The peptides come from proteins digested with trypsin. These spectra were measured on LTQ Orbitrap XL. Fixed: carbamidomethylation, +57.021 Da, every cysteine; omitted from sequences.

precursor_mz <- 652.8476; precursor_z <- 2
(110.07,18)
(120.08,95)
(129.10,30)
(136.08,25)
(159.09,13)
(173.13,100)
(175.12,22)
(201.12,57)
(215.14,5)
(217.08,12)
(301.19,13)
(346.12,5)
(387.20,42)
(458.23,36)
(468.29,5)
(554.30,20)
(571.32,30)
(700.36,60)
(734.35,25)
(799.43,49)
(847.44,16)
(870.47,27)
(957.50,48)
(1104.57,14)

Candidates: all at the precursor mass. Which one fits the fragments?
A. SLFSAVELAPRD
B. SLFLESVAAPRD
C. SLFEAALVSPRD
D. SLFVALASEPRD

A, namely SLFSAVELAPRD. The b and y ions that match come to 9 for A, 5 for B, 4 for C and 4 for D.

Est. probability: 0.99
Identified fragments: 387.20 y3, 458.23 y4, 571.32 y5, 700.36 y6, 799.43 y7, 870.47 y8, 957.50 y9, 1104.57 y10, 201.12 b2, 173.13 a2, 120.08 imm. F